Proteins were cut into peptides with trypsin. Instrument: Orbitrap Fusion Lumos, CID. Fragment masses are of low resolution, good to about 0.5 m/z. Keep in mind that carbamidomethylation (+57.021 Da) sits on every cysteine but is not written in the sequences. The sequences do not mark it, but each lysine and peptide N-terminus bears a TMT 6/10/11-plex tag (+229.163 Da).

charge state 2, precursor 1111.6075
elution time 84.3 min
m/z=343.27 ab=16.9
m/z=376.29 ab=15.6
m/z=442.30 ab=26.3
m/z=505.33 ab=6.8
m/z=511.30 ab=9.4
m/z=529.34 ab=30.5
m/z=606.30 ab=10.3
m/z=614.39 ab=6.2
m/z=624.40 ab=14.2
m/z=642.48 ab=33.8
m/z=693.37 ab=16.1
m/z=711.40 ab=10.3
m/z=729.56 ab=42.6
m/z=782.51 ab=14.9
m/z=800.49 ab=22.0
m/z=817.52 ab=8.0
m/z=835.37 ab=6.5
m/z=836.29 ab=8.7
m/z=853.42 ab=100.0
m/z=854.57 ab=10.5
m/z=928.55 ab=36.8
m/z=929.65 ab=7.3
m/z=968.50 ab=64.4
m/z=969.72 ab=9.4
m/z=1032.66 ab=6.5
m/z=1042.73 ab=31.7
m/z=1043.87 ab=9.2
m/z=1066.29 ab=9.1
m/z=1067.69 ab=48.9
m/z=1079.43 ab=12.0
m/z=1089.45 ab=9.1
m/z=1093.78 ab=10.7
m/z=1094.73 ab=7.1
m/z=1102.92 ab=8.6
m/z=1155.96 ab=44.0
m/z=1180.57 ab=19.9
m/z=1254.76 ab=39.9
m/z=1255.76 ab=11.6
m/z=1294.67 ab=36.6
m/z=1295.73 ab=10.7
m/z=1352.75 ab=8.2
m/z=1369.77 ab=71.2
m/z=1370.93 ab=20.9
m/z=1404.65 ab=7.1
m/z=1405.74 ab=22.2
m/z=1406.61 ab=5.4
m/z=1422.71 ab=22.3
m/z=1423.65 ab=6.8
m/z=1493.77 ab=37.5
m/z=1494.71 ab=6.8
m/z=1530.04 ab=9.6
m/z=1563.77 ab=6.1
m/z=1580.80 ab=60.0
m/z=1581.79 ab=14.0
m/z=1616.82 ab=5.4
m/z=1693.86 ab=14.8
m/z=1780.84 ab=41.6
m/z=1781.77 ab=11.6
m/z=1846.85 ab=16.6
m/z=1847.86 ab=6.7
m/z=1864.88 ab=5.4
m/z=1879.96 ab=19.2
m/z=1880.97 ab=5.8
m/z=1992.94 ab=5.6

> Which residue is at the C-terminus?
K, lysine.

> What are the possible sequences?
- LVSLSAQNLVDCSTEK 0.99

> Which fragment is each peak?
853.42: y(5)+, 1369.77: b(11)+, 968.50: y(6)+, 1580.80: y(12)+, 1067.69: y(7)+, 729.56: b(5)+, 1780.84: y(14)+, 1254.76: b(10)+, 1493.77: y(11)+, 928.55: b(7)+, 1294.67: y(9)+, 642.48: b(4)+, 1042.73: b(8)+, 529.34: b(3)+, 442.30: b(2)+, 1422.71: y(10)+, 1405.74: y(10)-NH3+, 800.49: b(6)+, 1370.93: b(11)+ 13C, 1180.57: y(8)+, 1879.96: y(15)+, 343.27: b(1)+, 1846.85: b(15)+, 693.37: y(4)+, 376.29: y(1)+, 782.51: b(6)-H2O+, 1693.86: y(13)+, 624.40: b(4)-H2O+, 1581.79: y(12)+ 13C, 1255.76: b(10)+ 13C, 1781.77: y(14)+ 13C, 1295.73: y(9)+ 13C, 854.57: y(5)+ 13C, 606.30: y(3)+, 711.40: b(5)-H2O+, 511.30: b(3)-H2O+, 1043.87: b(8)+ 13C, 1102.92: precursor-H2O++, 1352.75: b(11)-NH3+, 929.65: b(7)+ 13C, 1404.65: y(10)-H2O+, 505.33: y(2)+, 1494.71: y(11)+ 13C, 1423.65: y(10)+ 13C, 1847.86: b(15)+ 13C, 835.37: y(5)-H2O+, 614.39: a(4)+, 1563.77: y(12)-NH3+, 1880.97: y(15)+ 13C, 1406.61: y(10)-NH3+ 13C, 1616.82: b(13)+

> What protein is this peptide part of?
Cathepsin S (CTSS, P25774), residues 159 to 174.

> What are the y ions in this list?
y1, y2, y3, y4, y5, y6, y7, y8, y9, y10, y11, y12, y13, y14 and y15.

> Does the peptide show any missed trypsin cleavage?
No, none.